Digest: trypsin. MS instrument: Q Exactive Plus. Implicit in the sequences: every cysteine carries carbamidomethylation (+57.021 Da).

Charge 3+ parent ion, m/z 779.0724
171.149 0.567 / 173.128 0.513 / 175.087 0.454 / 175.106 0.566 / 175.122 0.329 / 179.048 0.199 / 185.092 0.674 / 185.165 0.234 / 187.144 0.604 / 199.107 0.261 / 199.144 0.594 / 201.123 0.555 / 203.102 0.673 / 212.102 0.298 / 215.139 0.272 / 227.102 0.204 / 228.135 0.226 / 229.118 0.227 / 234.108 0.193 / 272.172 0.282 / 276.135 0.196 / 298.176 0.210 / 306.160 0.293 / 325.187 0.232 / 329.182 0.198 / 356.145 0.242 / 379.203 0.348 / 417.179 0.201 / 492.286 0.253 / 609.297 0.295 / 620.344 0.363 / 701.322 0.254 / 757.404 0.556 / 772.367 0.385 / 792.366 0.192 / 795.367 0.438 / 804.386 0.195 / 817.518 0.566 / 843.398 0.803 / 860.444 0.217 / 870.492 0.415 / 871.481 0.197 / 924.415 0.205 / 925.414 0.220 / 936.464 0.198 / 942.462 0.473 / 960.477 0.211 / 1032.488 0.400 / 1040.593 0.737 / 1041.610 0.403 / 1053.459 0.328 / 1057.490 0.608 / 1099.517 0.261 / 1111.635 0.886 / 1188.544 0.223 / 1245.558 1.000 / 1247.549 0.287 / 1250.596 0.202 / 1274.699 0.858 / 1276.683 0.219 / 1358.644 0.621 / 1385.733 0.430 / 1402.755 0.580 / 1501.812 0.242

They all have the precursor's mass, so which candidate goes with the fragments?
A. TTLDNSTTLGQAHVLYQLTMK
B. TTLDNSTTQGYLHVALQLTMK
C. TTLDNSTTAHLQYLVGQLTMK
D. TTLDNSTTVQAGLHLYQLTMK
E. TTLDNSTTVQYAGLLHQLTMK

E
Matched b and y ions: 5 for A, 6 for B, 5 for C, 7 for D and 11 for E.

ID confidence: confident
Labelled peaks:
y10: 1111.635
y11: 1274.699
y9: 1040.593
b2-H2O: 185.092
b2: 203.102
y12: 1402.755
a2: 175.106
y6: 757.404
y12-NH3: 1385.733
y7: 870.492
y5: 620.344
y3: 379.203
y4: 492.286
y13: 1501.812
b3-H2O: 298.176
internal TVQ: 329.182